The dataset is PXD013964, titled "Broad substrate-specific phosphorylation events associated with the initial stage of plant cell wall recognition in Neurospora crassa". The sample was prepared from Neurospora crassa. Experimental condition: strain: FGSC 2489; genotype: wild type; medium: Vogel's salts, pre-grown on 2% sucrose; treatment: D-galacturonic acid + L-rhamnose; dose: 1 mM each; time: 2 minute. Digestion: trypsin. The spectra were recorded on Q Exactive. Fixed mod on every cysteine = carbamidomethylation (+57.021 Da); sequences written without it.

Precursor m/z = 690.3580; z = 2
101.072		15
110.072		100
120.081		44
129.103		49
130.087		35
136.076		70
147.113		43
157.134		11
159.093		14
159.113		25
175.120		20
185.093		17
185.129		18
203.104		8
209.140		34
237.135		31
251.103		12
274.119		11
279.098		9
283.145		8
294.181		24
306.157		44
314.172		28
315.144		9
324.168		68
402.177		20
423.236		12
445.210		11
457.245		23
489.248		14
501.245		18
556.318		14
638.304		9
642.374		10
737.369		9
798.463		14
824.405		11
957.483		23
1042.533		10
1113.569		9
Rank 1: SVHVSWQVYFK (confidence 0.99)
Modifications: none | Formula: C67H94N16O16 | Error: -1.4 ppm | Share of listed intensity explained: 77% | Backbone bonds with an ion: 6 of 10 | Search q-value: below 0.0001 | Species: Neurospora crassa | Precursor neutral mass: 1378.701 Da | Order not fixed by the main ion series: S1-H3, S5-Q7
Identified fragments: 101.072 immonium Q; 110.072 immonium H; 120.081 immonium F; 129.103 y1-H2O; 130.087 y1-NH3; 136.076 immonium Y; 147.113 y1; 159.093 immonium W; 159.113 a2; 209.140 int VH-CO; 237.135 int VH; 274.119 int SW; 294.181 y2; 306.157 b3-H2O; 315.144 int WQ; 324.168 b3; 402.177 int SWQ; 423.236 b4; 457.245 y3; 501.245 int VSWQ; 556.318 y4; 824.405 b7; 957.483 y7